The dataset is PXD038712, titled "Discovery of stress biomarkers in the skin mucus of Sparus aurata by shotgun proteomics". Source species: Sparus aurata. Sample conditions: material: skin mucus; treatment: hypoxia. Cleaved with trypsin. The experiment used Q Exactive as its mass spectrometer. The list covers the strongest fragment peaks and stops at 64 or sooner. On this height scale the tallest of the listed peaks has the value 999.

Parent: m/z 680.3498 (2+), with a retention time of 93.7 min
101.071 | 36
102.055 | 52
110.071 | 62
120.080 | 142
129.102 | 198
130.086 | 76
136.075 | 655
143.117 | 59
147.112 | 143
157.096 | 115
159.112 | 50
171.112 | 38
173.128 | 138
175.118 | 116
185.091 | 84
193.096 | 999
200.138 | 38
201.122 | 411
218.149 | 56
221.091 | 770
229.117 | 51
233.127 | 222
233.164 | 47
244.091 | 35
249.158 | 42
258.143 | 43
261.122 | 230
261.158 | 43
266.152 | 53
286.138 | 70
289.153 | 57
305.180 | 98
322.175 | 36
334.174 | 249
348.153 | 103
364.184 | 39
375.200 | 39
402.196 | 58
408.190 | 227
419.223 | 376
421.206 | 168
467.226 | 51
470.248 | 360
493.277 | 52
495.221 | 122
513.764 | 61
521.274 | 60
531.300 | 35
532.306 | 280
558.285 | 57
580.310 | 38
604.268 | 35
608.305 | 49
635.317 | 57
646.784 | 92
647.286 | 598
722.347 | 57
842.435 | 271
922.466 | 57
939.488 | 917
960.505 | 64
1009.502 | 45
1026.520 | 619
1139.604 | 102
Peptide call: GYISPYFINSAK
Probability: 99%
Elemental formula: C65H94N14O18
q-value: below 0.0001
Order taken from the database: G1-Y2, Y6-F7
Peak assignments:
ion	m/z
y(1)	147.11
y(2)	218.15
y(3)	305.18
y(4)	419.22
y(5)	532.31
y(7)	842.44
y(8)	939.49
y(8)(2+)	470.25
y(9)	1026.52
y(9)(2+)	513.76
y(10)	1139.60
b(2)	221.09
b(3)	334.17
b(4)	421.21
y(1)-18	129.10
y(1)-17	130.09
y(2)-18	200.14
y(2)-17	201.12
y(4)-17	402.20
y(8)-17	922.47
y(9)-17	1009.50
a(2)	193.10
internal SP-28	157.10
internal SP	185.09
internal PY-28	233.13
internal FI-28	233.16
internal PY	261.12
internal FI	261.16
internal SPY	348.15
internal YIS	364.18
internal FIN	375.20
internal PYF	408.19
internal SPYF	495.22
internal PYFI	521.27
internal PYFIN	635.32
internal PYFINS	722.35
Imm-F	120.08
Imm-Y	136.08